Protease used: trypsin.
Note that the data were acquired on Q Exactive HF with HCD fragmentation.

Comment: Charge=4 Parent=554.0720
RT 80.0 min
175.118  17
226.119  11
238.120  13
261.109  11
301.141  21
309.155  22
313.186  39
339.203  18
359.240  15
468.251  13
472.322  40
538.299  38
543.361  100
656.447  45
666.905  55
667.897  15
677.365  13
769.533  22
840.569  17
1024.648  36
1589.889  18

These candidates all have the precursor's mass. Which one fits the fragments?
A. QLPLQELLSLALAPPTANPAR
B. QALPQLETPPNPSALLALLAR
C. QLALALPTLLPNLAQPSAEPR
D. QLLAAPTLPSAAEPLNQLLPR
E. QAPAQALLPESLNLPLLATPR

QALPQLETPPNPSALLALLAR (B). Ion matches (b and y): 2 for A, 11 for B, 2 for C, 1 for D and 1 for E.

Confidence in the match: firm, 99%
Peak annotations:
175.118 y1
226.119 PQ internal
309.155 PPN internal
313.186 b3
339.203 LPQ internal
359.240 y3
472.322 y4
538.299 b5
543.361 y5
656.447 y6
666.905 y13++
769.533 y7
840.569 y8
1024.648 y10